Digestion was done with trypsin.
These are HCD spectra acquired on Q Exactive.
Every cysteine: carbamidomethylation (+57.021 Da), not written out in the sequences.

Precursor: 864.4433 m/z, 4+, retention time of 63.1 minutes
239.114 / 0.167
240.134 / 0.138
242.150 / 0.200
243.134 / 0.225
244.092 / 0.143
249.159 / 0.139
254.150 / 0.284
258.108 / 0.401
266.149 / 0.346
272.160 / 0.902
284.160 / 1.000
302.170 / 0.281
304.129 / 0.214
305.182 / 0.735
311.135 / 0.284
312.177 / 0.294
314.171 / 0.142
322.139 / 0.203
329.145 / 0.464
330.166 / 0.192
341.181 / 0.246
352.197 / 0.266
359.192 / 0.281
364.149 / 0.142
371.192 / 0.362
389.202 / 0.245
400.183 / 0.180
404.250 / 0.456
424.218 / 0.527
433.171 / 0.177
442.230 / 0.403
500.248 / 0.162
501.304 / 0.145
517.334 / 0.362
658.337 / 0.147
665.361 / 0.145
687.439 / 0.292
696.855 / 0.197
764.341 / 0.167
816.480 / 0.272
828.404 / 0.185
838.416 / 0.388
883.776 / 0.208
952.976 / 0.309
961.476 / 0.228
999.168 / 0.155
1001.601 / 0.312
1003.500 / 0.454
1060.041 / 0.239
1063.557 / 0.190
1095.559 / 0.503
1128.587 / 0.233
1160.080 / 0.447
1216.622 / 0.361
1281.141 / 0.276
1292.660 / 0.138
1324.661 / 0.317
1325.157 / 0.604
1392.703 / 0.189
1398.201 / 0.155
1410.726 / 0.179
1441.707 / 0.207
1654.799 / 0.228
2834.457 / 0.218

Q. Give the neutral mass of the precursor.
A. Mass (neutral) 3453.744 Da, computed as (m/z − 1.00728) × 4.

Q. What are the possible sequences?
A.
- SAISTLSFSELEAITHIFDEM(ox)DGKEGILVASK (confidence 99%)

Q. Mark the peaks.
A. TH internal (239.114) | EL internal (243.134) | b3-18 (254.150) | b3 (272.160) | IST-18 internal (284.160) | IST internal (302.170) | SFS-18 internal (304.129) | y3 (305.182) | LEA internal (314.171) | SFS internal (322.139) | SEL internal (330.166) | b4-18 (341.181) | ITH internal (352.197) | b4 (359.192) | FSE internal (364.149) | STLS internal (389.202) | y4 (404.250) | b5-18 (442.230) | y10^2 (501.304) | y5 (517.334) | y7 (687.439) | y13^2 (696.855) | y8 (816.480) | y17^2 (952.976) | y26^3 (961.476) | y27^3 (999.168) | y10 (1001.601) | y18^2 (1003.500) | y19^2 (1060.041) | y20-64^2 (1063.557) | y20^2 (1095.559) | y21^2 (1160.080) | y22^2 (1216.622) | y23^2 (1281.141) | y24-64^2 (1292.660) | y24^2 (1324.661) | y24^2+i (1325.157) | y13 (1392.703) | y25^2 (1398.201) | y26^2 (1441.707) | y15 (1654.799)

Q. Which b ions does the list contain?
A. b3 and b4.

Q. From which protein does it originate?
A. Global transcriptional regulator CodY (codY, C7GBW9), residues 171 to 202.

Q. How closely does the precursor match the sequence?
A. The expected m/z is 864.4379, making the error +6.2 ppm.